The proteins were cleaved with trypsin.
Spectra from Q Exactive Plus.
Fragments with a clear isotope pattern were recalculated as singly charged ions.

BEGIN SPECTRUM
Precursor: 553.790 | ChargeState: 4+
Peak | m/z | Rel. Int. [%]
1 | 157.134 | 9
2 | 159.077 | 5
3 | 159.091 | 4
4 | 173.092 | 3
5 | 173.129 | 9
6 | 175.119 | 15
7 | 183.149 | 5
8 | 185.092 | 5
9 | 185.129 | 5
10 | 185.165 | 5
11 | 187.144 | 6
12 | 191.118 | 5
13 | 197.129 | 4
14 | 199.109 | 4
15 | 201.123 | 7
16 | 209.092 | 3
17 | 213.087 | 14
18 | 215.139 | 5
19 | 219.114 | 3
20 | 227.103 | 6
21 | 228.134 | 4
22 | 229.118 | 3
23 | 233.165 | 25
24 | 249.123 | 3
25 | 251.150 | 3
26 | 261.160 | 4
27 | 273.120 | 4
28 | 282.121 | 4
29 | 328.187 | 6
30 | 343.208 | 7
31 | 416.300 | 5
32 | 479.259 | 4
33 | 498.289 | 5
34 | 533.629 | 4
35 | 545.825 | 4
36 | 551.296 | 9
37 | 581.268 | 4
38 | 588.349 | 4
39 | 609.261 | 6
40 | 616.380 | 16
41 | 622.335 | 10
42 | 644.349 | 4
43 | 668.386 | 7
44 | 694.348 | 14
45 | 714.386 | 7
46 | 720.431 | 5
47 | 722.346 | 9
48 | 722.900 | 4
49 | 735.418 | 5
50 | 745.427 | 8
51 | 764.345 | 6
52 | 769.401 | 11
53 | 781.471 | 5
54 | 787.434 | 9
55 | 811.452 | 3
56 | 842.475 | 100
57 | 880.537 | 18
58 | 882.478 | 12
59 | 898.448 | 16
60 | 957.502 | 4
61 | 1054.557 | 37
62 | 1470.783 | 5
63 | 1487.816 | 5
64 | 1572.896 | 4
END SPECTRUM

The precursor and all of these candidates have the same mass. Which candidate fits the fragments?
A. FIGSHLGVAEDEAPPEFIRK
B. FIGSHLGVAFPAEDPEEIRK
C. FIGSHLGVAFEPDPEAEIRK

Candidate C.

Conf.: 0.99
Matched peaks:
| m/z | ion |
|---|---|
| 416.300 | y_3 |
| 616.380 | y_5 |
| 745.427 | y_6 |
| 842.475 | y_7 |
| 957.502 | y_8 |
| 479.259 | y_8++ |
| 1054.557 | y_9 |
| 261.160 | b_2 |
| 328.187 | b_6++ |
| 811.452 | b_8 |
| 882.478 | b_9 |
| 233.165 | a_2 |
| 185.092 | internal PD-CO |
| 191.118 | internal AF-CO |
| 199.109 | internal EP-CO |
| 209.092 | internal EP-H2O |
| 213.087 | internal PD |
| 219.114 | internal AF |
| 227.103 | internal EP |
| 228.134 | internal GVA |
| 251.150 | internal HL |
| 282.121 | internal GSH |